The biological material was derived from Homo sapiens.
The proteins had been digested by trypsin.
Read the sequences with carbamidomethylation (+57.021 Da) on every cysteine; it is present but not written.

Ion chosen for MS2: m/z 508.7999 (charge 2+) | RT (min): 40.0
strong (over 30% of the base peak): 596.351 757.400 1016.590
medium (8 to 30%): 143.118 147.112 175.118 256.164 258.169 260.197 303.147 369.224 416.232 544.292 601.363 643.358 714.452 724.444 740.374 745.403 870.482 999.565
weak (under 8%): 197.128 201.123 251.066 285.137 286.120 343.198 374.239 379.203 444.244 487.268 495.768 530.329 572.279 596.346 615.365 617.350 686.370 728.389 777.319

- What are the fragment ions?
  * 147.112 = y1 +K
* 260.197 = y2 +I
* 374.239 = y3 +N
* 530.329 = y5 +GV
* 601.363 = y6 +A
* 714.452 = y7 +I
* 303.147 = b2 +CK(+14.02)
* 416.232 = b3 +I
* 487.268 = b4 +A
* 544.292 = b5 +G
* 643.358 = b6 +V
* 757.400 = b7 +N
* 379.203 = b7++
* 870.482 = b8 +I
* 285.137 = b2-H2O
* 286.120 = b2-NH3
* 740.374 = b7-NH3
* 615.365 = a6
* 1016.590 = precursor

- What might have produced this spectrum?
  CK(+14.02)IAGVNIK
Match confidence: probable
Competing matches: -

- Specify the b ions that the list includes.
  b2, b3, b4, b5, b6, b7 and b8.